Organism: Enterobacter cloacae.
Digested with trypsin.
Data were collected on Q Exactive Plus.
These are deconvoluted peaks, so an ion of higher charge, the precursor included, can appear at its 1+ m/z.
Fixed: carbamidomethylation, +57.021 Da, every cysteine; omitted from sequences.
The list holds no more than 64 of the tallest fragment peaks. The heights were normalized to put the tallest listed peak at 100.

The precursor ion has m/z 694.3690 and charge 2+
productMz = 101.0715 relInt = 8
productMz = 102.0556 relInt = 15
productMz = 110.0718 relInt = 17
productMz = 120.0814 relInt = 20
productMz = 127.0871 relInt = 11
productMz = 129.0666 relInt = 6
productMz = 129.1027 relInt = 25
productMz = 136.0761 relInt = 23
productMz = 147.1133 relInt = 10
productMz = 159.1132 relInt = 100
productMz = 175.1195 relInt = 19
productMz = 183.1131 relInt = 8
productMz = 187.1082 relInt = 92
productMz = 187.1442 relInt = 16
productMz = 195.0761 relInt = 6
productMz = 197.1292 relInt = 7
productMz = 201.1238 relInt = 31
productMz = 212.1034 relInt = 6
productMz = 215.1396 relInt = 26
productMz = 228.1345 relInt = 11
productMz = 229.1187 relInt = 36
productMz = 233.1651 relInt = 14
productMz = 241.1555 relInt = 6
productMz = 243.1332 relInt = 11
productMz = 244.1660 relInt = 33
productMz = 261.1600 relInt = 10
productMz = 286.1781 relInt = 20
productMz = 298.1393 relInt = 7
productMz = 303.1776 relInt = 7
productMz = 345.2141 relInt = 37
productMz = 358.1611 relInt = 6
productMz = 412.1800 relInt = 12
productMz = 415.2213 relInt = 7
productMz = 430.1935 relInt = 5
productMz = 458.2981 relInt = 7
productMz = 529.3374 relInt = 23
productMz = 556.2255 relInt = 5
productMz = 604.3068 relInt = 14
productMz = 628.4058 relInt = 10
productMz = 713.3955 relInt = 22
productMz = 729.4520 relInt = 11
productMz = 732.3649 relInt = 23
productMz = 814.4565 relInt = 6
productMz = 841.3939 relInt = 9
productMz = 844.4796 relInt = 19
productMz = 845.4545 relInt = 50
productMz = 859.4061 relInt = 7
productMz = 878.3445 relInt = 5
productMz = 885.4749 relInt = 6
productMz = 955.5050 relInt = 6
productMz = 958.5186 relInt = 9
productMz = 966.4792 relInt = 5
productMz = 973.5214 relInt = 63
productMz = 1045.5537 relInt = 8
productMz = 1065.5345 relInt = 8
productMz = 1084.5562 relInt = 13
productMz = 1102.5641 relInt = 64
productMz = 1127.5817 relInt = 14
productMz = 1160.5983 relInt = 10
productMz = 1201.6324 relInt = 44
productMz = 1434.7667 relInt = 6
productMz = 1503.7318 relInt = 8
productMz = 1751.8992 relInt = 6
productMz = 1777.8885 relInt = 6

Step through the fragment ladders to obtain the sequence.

The uncharged mass of the precursor at m/z 694.3690 (2+) is 1386.723 Da.

We read the y series from the C-terminus, starting from water plus a proton (19.018):
y1 147.1133: +128.0955 = K
y2 244.1660: +97.0527 = P
y3 345.2141: +101.0481 = T
y4 458.2981: +113.0840 = L/I
y5 529.3374: +71.0393 = A
y6 628.4058: +99.0684 = V
y7 729.4520: +101.0462 = T
y8 844.4796: +115.0276 = D
y9 973.5214: +129.0418 = E
y10 1102.5641: +129.0427 = E
y11 1201.6324: +99.0683 = V
Subtracting the last y ion from MH+: 186.10 = a mass that would fit W, or S + V

From the N-terminus, the b series, with one proton (1.007) as its origin:
b2 187.1082: +186.1009 = a mass that would fit S + V
b3 286.1781: +99.0699 = V
b4 415.2213: +129.0432 = E
b? 859.4061: +444.1848 = a gap (residues unknown)

Together the steps give [186.1009 Da]VEEDTVALTPK, with each open stretch written as its mass. I and L are not distinguished.

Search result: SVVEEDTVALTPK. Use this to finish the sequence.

Gap 186.1009 -> SV (186.100)
The whole peptide comes to 1386.724 Da, against 1386.723 measured.

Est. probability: 0.99
Fragment matches: y1+ at 147.1133 | y2+ at 244.1660 | y3+ at 345.2141 | y4+ at 458.2981 | y5+ at 529.3374 | y6+ at 628.4058 | y7+ at 729.4520 | y8+ at 844.4796 | y9+ at 973.5214 | y10+ at 1102.5641 | y11+ at 1201.6324 | b2+ at 187.1082 | b3+ at 286.1781 | b4+ at 415.2213 | b8+ at 859.4061 | y1-H2O+ at 129.1027 | y9-H2O+ at 955.5050 | y10-H2O+ at 1084.5562 | b8-H2O+ at 841.3939 | a2+ at 159.1132 | int TV-H2O at 183.1131 | int LT-CO at 187.1442 | int LT-H2O at 197.1292 | int TV at 201.1238 | int LT at 215.1396 | int VE at 229.1187 | int VEE at 358.1611 | imm E at 102.0556